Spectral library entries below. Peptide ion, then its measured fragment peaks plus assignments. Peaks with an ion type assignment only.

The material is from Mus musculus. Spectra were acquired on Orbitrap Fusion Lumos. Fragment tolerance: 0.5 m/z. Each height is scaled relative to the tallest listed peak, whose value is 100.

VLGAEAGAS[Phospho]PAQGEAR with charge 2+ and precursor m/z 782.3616
175.1,36.5 (y1)
185.1,79.0 (a2)
246.1,40.1 (y2)
270.2,37.1 (b3)
560.3,31.2 (y5)
669.3,24.2 (b8)
683.9,32.5 (y15-H3PO4²⁺)
728.3,100.0 (y7)
797.4,48.1 (y8-H3PO4)
868.3,26.0 (y9-H3PO4)
996.4,68.8 (y11-H3PO4)
997.3,27.4 (y11-H3PO4 13C)
1125.5,31.3 (y12-H3PO4)
How sure: 99%